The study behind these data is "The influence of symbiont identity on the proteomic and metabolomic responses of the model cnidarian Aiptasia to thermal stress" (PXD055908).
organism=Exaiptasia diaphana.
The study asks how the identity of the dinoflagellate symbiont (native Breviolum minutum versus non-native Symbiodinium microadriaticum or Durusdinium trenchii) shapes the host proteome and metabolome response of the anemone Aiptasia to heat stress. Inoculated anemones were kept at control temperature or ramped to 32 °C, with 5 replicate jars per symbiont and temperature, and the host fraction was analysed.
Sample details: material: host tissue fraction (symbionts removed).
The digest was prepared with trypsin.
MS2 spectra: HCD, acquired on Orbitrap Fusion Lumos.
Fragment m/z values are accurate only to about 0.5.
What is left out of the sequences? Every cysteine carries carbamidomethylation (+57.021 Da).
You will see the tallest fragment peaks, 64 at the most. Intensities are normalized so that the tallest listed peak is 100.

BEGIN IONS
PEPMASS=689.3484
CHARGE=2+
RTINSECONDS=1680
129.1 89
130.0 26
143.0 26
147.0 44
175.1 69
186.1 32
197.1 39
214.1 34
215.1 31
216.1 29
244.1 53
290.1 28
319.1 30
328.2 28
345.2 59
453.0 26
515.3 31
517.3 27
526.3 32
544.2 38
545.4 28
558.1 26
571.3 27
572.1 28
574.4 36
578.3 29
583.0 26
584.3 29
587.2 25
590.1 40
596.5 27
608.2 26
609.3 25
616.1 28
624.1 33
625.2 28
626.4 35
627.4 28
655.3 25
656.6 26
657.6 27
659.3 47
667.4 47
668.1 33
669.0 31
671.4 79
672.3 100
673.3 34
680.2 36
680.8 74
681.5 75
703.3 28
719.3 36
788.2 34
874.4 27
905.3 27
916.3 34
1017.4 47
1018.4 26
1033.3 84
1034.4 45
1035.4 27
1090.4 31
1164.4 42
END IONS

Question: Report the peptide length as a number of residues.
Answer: Residues: 12.

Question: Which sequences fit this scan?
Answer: GRFTQENAELGR (99%)

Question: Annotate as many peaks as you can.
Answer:
m/z 175.1: y1
m/z 186.1: a2
m/z 214.1: b2
m/z 328.2: y3-NH3
m/z 345.2: y3
m/z 517.3: b9^2+
m/z 572.1: b5-H2O
m/z 583.0: y10^2+
m/z 590.1: b5
m/z 659.3: y6
m/z 680.2: parent-H2O^2+
m/z 719.3: b6
m/z 788.2: y7
m/z 916.3: y8
m/z 1017.4: y9
m/z 1018.4: y9 isotope
m/z 1033.3: b9
m/z 1034.4: b9 isotope
m/z 1164.4: y10

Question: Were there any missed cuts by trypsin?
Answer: The count is 1, after R2.

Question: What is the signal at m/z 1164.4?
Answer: m/z 1164.4 represents y10, namely the last 10 residues (FTQENAELGR), charge 1+.

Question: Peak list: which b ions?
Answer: b2, b5, b6 and b9.